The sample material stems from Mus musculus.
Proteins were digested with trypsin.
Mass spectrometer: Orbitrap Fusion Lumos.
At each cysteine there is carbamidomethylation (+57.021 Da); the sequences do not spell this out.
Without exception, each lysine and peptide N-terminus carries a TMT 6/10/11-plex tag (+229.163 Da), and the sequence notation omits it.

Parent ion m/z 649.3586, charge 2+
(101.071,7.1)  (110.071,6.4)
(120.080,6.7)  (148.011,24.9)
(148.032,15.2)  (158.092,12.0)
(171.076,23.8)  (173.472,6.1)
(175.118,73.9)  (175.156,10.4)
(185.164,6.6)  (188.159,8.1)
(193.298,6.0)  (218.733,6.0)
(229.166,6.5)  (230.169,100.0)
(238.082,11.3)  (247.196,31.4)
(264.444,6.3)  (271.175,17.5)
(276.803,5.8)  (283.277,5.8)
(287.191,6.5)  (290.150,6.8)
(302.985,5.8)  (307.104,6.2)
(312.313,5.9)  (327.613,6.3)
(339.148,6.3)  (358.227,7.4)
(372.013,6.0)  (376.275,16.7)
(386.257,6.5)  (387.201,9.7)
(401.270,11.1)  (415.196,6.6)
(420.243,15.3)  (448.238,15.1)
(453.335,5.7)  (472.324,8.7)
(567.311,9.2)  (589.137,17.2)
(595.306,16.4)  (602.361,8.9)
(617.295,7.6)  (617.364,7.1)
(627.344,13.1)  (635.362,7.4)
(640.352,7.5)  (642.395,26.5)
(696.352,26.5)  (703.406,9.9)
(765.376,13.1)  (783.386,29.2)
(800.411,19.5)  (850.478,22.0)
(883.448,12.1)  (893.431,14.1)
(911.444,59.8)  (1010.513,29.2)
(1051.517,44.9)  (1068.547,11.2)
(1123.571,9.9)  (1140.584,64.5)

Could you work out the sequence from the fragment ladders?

With a charge of 2+, the precursor at m/z 649.3586 amounts to 1296.703 Da as a neutral molecule.

y series from the C-terminal end, starting value H2O + H+ (19.018):
y1 175.118: +156.100 = R
y? 602.361: +427.243 = a gap of unknown composition
y? 703.406: +101.045 = T
y? 850.478: +147.072 = F
From the last y ion to the whole peptide (MH+): 447.23 = a gap that may be A + M(+15.99), or M + S, after taking off the terminal +229.16 (this step gives no order)

b-ion series, N-terminus onward, starting at 1.007 (a proton):
b? 448.238: +447.231 = a gap that may be A + M(+15.99), or M + S, after taking off the terminal +229.16 (this step gives no order)
b? 595.306: +147.068 = F
b? 696.352: +101.046 = T
b? 783.386: +87.034 = S
b? 911.444: +128.058 = Q
b? 1010.513: +99.069 = V
From the last b ion to the whole peptide (MH+ - H2O): 269.19 = a gap that may be L/I + R (this step gives no order)

Given the precursor mass, the b ion at 1010.513 and the y ion at 175.118 break bonds that are 113.09 apart: L/I

The steps fix [447.231]FTSQVLR, where a mass stands for residues that they leave open. Mass does not tell L from I, so L stands for either.

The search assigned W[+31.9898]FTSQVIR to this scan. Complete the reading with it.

- [+229.1629]-W[+31.9898]: calculated 447.232, observed 447.231
The peptide's calculated mass is 1296.703 Da.

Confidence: 90%
Fragment matches: Q immonium (101.07), F immonium (120.08), y1-NH3 (158.09), y1 (175.12), tag ion (230.17), y2-NH3 (271.18), a1 (420.24), b1 (448.24), a2 (567.31), b2 (595.31), y5 (602.36), parent-H2O^2 (640.35), b3 (696.35), y6 (703.41), b4-H2O (765.38), b4 (783.39), y7 (850.48), a5 (883.45), b5-H2O (893.43), b5 (911.44), b6 (1010.51)